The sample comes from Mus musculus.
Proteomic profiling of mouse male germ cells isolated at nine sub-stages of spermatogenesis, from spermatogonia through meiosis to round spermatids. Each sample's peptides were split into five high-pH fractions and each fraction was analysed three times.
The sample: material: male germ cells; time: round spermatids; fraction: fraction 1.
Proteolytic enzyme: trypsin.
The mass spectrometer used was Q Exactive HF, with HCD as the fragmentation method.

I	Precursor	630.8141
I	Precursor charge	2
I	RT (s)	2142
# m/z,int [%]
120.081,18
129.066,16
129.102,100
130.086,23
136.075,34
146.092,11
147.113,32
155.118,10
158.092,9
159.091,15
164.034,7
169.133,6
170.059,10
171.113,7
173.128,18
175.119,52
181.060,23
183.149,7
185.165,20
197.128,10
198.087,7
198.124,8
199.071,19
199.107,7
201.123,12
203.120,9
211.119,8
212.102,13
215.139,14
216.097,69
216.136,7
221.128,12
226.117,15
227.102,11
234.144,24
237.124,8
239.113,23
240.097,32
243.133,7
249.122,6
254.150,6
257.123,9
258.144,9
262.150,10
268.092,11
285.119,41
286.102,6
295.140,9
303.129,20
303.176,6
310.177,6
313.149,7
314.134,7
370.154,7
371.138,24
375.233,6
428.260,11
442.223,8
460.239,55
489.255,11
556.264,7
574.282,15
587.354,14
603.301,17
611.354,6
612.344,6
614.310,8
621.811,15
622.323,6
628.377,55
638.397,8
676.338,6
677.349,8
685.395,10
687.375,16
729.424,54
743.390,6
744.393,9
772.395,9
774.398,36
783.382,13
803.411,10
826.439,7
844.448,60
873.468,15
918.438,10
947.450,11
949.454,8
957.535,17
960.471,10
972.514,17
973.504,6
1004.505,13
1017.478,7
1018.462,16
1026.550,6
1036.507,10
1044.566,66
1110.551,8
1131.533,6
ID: QQMVSLNPESK [secure, 99%]
Chemical formula: C52H89N15O19S; Calculated monoisotopic mass: 1259.6180 Da; Intensity explained: 28%; Backbone bonds with an ion: 7 of 10; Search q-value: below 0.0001; Source protein: Constitutive coactivator of peroxisome proliferator-activated receptor gamma (Fam120b, Q6RI63); Protein positions: 326-336; Protein's organism: Mus musculus; Observed mass: 1259.614 Da; Order not fixed by the main ion series: S5-L6, P8-E9
Fragment assignments: 129.102: y1-H2O, 130.086: y1-NH3, 147.113: y1, 216.136: y2-H2O, 234.144: y2, 239.113: b2-H2O, 240.097: b2-NH3, 257.123: b2, 314.134: int. PES, 370.154: b3-H2O, 371.138: b3-NH3, 460.239: y4, 574.282: y5, 621.811: prec-H2O^2, 774.398: y7, 783.382: b7-H2O, 873.468: y8, 1004.505: y9